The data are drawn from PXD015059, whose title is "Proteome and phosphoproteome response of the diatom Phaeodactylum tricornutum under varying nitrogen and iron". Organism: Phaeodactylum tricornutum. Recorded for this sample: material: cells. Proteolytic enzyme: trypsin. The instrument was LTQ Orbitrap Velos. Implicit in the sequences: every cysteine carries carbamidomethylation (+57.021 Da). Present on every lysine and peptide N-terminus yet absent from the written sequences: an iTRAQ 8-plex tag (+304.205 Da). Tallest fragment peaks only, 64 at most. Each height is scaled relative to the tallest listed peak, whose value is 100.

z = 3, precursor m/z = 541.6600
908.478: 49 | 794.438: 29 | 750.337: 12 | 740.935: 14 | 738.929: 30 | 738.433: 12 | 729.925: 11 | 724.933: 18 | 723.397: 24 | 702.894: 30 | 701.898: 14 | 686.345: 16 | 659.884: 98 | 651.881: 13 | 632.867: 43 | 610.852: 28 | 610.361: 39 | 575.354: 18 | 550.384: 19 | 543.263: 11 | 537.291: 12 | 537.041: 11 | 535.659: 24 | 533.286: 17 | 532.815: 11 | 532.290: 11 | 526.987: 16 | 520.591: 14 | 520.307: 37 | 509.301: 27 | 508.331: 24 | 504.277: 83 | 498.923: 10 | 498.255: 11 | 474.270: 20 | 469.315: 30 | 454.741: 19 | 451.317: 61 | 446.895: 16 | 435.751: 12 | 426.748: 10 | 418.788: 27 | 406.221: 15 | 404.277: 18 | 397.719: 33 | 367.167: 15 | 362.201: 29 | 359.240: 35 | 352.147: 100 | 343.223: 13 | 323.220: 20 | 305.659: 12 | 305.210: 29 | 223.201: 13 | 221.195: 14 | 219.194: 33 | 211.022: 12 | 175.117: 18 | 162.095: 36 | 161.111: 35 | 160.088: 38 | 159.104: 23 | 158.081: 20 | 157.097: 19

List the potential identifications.
VKTPDDLAR
Confidence in the match: 98%
Other contenders: none

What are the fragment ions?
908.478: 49 [unknown] | 794.438: 29 [unknown] | 750.337: 12 [unknown] | 740.935: 14 [unknown] | 738.929: 30 [unknown] | 738.433: 12 [unknown] | 729.925: 11 [unknown] | 724.933: 18 [b8++] | 723.397: 24 [unknown] | 702.894: 30 [unknown] | 701.898: 14 [unknown] | 686.345: 16 [y6] | 659.884: 98 [unknown] | 651.881: 13 [unknown] | 632.867: 43 [b6++] | 610.852: 28 [unknown] | 610.361: 39 [y8++] | 575.354: 18 [b5++] | 550.384: 19 [unknown] | 543.263: 11 [unknown] | 537.291: 12 [unknown] | 537.041: 11 [unknown] | 535.659: 24 [p-H2O+++] | 533.286: 17 [unknown] | 532.815: 11 [unknown] | 532.290: 11 [unknown] | 526.987: 16 [unknown] | 520.591: 14 [unknown] | 520.307: 37 [unknown] | 509.301: 27 [unknown] | 508.331: 24 [unknown] | 504.277: 83 [unknown] | 498.923: 10 [unknown] | 498.255: 11 [unknown] | 474.270: 20 [y4] | 469.315: 30 [b3++] | 454.741: 19 [unknown] | 451.317: 61 [unknown] | 446.895: 16 [unknown] | 435.751: 12 [unknown] | 426.748: 10 [unknown] | 418.788: 27 [b2++] | 406.221: 15 [unknown] | 404.277: 18 [b1] | 397.719: 33 [unknown] | 367.167: 15 [unknown] | 362.201: 29 [unknown] | 359.240: 35 [y3] | 352.147: 100 [unknown] | 343.223: 13 [unknown] | 323.220: 20 [unknown] | 305.659: 12 [unknown] | 305.210: 29 [tag ion] | 223.201: 13 [unknown] | 221.195: 14 [unknown] | 219.194: 33 [unknown] | 211.022: 12 [unknown] | 175.117: 18 [y1] | 162.095: 36 [unknown] | 161.111: 35 [unknown] | 160.088: 38 [unknown] | 159.104: 23 [unknown] | 158.081: 20 [unknown] | 157.097: 19 [unknown]

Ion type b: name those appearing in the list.
b1, b2, b3, b5, b6 and b8.

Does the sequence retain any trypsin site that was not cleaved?
1, located after K2.